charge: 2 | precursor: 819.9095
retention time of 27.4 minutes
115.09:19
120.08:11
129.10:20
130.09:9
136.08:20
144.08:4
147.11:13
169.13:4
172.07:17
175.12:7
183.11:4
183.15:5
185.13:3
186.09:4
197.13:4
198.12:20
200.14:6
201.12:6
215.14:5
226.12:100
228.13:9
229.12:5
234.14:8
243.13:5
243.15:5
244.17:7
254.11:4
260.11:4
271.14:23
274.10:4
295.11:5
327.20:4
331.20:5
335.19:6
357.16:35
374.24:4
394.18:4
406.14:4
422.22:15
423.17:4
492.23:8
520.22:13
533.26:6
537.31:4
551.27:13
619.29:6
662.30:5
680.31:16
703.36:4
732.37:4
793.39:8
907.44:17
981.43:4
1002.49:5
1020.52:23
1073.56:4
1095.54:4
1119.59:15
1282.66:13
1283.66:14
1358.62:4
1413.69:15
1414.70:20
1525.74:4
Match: PQMYVLNIEESTSK - very strong, 99%
PTMs: none | Molecular formula: C71H115N17O25S | Calculated mass: 1637.7971 Da | Mass error: +4.5 ppm | Cleavages seen: 12 of 13 | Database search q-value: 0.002 | Organism: Coprothermobacter proteolyticus
Labelled peaks: y1 147.11; y2 234.14; y3 335.19; y4 422.22; y5 551.27; y6 680.31; y7 793.39; y8 907.44; y9 1020.52; y10 1119.59; y11 1282.66; y12 1413.69; b2 226.12; b3 357.16; b4 520.22; b5 619.29; b6 732.37; y1-18 129.10; y1-17 130.09; y5-18 533.26; y6-18 662.30; a2 198.12; a4 492.23; internal-LN-28 200.14; internal-IE-28 215.14; internal-LN 228.13; internal-IE 243.13; internal-QM 260.11; internal-MY 295.11; internal-VLN 327.20; internal-MYV 394.18; internal-QMY 423.17; imm(Y) 136.08; y11 iso1 1283.66; y12 iso1 1414.70

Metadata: The sample: organism: SEM1b microbial consortium (Ruminiclostridium thermocellum, Coprothermobacter proteolyticus, Methanothermobacter thermautotrophicus and others); material: cells from culture; medium: spruce cellulose medium; time: 13 h. Digestion protease: trypsin. Peptides were fragmented with HCD and the spectra were recorded on Q Exactive.